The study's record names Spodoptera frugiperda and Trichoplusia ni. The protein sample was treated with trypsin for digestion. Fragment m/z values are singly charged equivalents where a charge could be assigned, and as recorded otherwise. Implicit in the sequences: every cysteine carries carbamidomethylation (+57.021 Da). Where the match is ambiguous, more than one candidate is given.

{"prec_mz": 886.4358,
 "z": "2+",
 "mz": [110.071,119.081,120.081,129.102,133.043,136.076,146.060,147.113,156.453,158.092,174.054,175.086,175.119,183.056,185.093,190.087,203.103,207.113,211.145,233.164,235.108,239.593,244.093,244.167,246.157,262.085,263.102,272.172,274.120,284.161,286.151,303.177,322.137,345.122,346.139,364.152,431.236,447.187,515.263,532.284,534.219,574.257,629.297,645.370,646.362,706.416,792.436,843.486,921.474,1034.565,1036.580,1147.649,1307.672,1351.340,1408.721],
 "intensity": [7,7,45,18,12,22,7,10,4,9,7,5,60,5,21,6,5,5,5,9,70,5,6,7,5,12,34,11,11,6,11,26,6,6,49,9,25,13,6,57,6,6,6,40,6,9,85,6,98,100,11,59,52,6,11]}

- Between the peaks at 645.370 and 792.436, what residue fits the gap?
  The step is 147.066; phenylalanine (F) has residue mass 147.068 and matches it.

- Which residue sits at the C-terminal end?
  Arginine, symbol R.

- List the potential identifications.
  * DFTTCLLEFLTQQR 99%

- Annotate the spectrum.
  Imm-F (120.081) | Imm-C(cam) (133.043) | y1-NH3 (158.092) | y1 (175.119) | int(TT-H2O) (185.093) | int(TT) (203.103) | a2 (235.108) | int(TC) (262.085) | b2 (263.102) | int(CL) (274.120) | y2-NH3 (286.151) | y2 (303.177) | b3-H2O (346.139) | b3 (364.152) | y3 (431.236) | b4-H2O (447.187) | y4-NH3 (515.263) | y4 (532.284) | y5 (645.370) | y6 (792.436) | y7 (921.474) | y8 (1034.565) | y9 (1147.649) | y10 (1307.672) | y11 (1408.721)

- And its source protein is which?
  Coiled-coil domain-containing protein 174 (LOC118278235, A0A9R0ERG0, Spodoptera frugiperda), residues 323 to 336; number of other genes with the same peptide: 1.

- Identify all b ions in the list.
  b2 and b3.